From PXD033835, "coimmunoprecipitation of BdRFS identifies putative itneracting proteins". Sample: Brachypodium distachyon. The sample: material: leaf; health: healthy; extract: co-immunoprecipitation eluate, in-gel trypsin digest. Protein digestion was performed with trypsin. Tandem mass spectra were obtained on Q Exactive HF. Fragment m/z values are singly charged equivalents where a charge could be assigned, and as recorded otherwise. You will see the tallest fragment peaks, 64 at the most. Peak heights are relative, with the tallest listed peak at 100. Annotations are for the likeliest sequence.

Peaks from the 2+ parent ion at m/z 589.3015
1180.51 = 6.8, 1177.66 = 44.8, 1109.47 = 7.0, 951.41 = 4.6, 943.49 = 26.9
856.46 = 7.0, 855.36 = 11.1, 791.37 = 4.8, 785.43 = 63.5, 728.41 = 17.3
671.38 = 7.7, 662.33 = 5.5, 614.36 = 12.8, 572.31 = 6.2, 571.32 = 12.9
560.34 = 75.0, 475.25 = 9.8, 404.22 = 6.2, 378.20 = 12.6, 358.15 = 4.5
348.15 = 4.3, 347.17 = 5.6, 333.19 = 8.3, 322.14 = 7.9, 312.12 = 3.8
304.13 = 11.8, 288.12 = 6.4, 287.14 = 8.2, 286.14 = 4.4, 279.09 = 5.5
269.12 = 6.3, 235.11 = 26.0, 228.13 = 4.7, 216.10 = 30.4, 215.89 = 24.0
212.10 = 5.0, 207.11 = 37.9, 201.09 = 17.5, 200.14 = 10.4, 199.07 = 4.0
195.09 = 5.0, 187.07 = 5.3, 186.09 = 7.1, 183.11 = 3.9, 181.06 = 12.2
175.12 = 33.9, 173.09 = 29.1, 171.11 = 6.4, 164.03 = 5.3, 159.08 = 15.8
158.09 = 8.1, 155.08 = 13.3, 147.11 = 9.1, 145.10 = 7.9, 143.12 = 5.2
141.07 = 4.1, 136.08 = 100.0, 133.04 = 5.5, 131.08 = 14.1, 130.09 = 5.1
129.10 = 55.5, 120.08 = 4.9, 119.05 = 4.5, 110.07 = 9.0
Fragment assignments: y1 = 175.12; y3 = 333.19; y4 = 404.22; y6 = 614.36; y7 = 671.38; y8 = 728.41; y9 = 785.43; y10 = 856.46; y11 = 943.49; b2 = 235.11; b3 = 322.14; y1-NH3 = 158.09; b3-H2O = 304.13; a2 = 207.11; int. AGG = 186.09; int. GGP = 212.10; int. SAG = 216.10; int. GGGP = 269.12; int. ASAG = 287.14; imm Y = 136.08
ID: YASAGGGPLAASR (secure, 99%)
Monoisotopic mass: 1176.5887 Da
Precursor error: -0.2 ppm
Intensity explained: 46%
Cleavages seen: 9 of 12
Source protein: isoamylase (LOC100831289, A0A0Q3HAX8)
Location: 337-349
Species: Brachypodium distachyon
Precursor neutral mass: 1176.588 Da